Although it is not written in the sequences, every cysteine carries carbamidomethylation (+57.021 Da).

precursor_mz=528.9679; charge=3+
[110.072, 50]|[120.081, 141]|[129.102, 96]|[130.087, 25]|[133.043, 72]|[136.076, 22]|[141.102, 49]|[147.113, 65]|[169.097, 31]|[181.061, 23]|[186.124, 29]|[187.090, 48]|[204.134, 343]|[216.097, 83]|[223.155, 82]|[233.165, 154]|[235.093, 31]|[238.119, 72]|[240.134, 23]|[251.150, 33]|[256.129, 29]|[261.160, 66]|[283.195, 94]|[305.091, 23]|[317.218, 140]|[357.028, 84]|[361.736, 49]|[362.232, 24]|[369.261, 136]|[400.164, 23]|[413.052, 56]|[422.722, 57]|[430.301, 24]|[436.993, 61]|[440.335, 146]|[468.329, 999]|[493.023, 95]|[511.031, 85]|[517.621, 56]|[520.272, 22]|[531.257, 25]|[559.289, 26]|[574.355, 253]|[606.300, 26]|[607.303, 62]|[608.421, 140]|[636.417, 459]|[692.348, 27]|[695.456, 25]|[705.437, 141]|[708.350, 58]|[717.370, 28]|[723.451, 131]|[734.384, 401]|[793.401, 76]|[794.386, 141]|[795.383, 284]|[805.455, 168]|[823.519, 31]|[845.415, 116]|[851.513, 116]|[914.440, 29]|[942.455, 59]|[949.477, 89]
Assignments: b4+ at 468.329; b6+ at 636.417; y7+ at 734.384; y2+ at 204.134; y6+ at 574.355; a4+ at 440.335; b7-H2O+ at 705.437; a6+ at 608.421; y3+ at 317.218; b3+ at 369.261; b7+ at 723.451; b8+ at 851.513; y8-NH3+ at 845.415; y1-H2O+ at 129.102; b5++ at 283.195; y9+ at 949.477; int(SQ) at 216.097; int(PAS-H2O) at 238.119; C(cam) immonium at 133.043; y1+ at 147.113; y8-H2O++ at 422.722; int(PA-CO) at 141.102; a8+ at 823.519; int(PA) at 169.097; y2-H2O+ at 186.124; int(PAS) at 256.129; y11++ at 559.289; y1-NH3+ at 130.087; a7+ at 695.456; y4+ at 430.301; b7++ at 362.232; int(CGS) at 305.091
First choice: RLVVPASQCGSLIGK
Certainty: very strong, 99%
Other possibilities: none
Calculated monoisotopic mass: 1583.8817 Da; Precursor mass error: +0.1 ppm; Intensity explained: 67%; Bonds covered: 11 of 14

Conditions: organism=Homo sapiens. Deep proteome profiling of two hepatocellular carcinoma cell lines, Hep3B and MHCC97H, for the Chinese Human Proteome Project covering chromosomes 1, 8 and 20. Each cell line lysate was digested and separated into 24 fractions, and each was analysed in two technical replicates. Recorded for this sample: run type: fraction series; strain: Hep3B; material: cells; health: hepatocellular carcinoma; method: Q Exactive, data-dependent LC-MS/MS; fraction: fraction 14. The fragments were produced by HCD.